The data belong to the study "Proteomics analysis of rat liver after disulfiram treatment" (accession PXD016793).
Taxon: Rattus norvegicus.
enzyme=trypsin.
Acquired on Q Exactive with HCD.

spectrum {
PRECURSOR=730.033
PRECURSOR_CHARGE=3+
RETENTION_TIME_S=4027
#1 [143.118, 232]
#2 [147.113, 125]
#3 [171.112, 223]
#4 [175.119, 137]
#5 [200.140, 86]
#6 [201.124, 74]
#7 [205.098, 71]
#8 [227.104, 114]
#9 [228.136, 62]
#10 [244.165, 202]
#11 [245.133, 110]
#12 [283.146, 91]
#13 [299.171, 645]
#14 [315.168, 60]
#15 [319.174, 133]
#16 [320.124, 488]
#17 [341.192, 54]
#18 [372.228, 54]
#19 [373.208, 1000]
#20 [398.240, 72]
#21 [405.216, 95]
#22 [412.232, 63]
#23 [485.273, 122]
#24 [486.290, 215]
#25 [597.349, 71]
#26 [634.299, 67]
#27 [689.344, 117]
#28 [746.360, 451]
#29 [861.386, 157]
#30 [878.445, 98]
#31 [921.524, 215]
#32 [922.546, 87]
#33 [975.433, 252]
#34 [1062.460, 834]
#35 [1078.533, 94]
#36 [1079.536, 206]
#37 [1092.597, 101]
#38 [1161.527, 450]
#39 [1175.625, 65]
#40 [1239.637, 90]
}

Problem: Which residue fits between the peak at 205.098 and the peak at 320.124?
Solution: Taking the difference yields 115.026, in agreement with aspartate (D), residue mass 115.027.

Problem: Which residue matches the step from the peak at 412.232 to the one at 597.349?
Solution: The step is 185.117; lysine (K) with carbamidomethylation has residue mass 185.116 and matches it.

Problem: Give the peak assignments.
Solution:
y5++	299.171
b3	320.124
y8	921.524
y1	147.113
y10	1092.597
y17++	878.445
y11	1239.637
b2	205.098
y5	597.349
y11-CH4SO	1175.625
y4	412.232
y3	341.192

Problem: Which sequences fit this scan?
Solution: FGDLSSASAIM[+15.9949]GNPQVK[+57.0215]AHGK 90%

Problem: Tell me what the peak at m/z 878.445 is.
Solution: m/z 878.445 corresponds to y17++, i.e. the last 17 residues (SSASAIMGNPQVKAHGK), charge 2+.